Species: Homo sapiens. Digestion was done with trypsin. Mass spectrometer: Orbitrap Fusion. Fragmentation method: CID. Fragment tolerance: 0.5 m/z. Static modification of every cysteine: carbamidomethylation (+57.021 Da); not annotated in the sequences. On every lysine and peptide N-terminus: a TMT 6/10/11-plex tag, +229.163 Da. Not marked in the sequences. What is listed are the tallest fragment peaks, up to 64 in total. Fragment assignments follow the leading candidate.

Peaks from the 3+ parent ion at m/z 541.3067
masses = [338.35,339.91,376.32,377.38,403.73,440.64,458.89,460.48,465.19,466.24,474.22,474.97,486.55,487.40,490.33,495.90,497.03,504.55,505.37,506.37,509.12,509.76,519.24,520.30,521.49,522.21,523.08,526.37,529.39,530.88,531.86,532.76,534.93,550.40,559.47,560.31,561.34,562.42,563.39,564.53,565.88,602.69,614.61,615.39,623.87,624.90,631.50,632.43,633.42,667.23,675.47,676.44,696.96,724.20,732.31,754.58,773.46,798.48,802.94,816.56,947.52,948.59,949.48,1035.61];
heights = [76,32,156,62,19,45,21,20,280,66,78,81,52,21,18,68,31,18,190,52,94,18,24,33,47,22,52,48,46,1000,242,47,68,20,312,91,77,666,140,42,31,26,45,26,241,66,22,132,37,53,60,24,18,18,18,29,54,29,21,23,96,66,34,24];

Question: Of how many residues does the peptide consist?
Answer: Its length is 11 residues.

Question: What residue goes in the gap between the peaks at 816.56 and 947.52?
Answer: The interval measures 130.96 and matches methionine (M), residue mass 131.04.

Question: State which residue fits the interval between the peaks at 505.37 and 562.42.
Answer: Delta = 57.05; match: glycine (G) (residue mass 57.02).

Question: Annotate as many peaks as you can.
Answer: 376.32 y1, 505.37 y2, 562.42 y3, 675.47 y4, 495.90 y7(2+), 631.50 y10(2+), 519.24 b3, 632.43 b4, 816.56 b6, 947.52 b7, 530.88 b8(2+), 559.47 b9(2+), 623.87 b10(2+), 798.48 b6-H2O, 465.19 b7-H2O(2+), 506.37 y2 13C, 563.39 y3 13C, 633.42 b4 13C, 676.44 y4 13C, 948.59 b7 13C

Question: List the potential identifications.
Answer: MASIPSMIGEK
Confidence in the match: 0.99

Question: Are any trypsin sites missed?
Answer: The peptide contains none.